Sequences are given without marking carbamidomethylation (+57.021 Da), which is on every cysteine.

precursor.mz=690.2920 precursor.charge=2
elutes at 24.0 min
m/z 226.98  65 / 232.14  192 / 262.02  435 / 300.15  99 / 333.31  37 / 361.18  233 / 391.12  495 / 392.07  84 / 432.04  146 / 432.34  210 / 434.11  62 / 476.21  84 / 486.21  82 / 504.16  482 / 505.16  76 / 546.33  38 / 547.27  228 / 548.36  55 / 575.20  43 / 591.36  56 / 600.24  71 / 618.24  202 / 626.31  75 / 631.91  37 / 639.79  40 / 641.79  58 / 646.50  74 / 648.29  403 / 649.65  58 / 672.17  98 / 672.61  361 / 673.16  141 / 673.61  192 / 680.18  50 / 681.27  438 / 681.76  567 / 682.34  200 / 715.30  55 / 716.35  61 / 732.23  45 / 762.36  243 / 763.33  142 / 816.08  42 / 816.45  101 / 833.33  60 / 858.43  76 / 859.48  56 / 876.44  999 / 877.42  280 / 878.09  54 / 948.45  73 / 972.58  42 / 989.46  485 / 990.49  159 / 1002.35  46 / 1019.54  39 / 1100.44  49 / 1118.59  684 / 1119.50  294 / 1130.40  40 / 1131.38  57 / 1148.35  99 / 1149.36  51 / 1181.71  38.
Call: TCEINNTDAEGR
Est. probability: 99%
Modifications: only the fixed ones
Calculated mass: 1378.5783 Da
Matched intensity: 74%
Bond coverage: 10 of 11
Protein match: Cytosol aminopeptidase domain-containing protein (AB1Y20_005256, A0AB34J5C9)
Protein positions: 398-409
Residues whose order the peaks leave open: G11-R12
Peak annotations: y8 = 876.44 | y10 = 1118.59 | p-H2O^2+ = 681.76 | b3 = 391.12 | y9 = 989.46 | b4 = 504.16 | b2 = 262.02 | y6 = 648.29 | y10 M+1 = 1119.50 | y8 M+1 = 877.42 | y7 = 762.36 | y3 = 361.18 | y5 = 547.27 | y4 = 432.34 | b5 = 618.24 | y2 = 232.14 | y9 M+1 = 990.49 | y7 M+1 = 763.33 | b10 = 1148.35 | a4 = 476.21 | b3 M+1 = 392.07 | b4-H2O = 486.21 | y8-H2O = 858.43 | b4 M+1 = 505.16 | b8 = 948.45 | b5-H2O = 600.24 | b7 = 833.33 | b10-NH3 = 1131.38 | y5 M+1 = 548.36 | b6-NH3 = 715.30 | b10 M+1 = 1149.36 | y10-H2O = 1100.44 | b9-NH3 = 1002.35 | b6 = 732.23 | b10-H2O = 1130.40 | y11^2+ = 639.79 | b9 = 1019.54

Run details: Sample: Prymnesium parvum. Experimental condition: strain: 12B1; material: lyophilized cell pellet; extract: tryptic peptides (urea/SDS lysate). Protein digestion was performed with trypsin. The mass spectrometer used was Orbitrap Fusion, with CID as the fragmentation method. Fragments were measured at unit resolution, so match them within 0.5 m/z.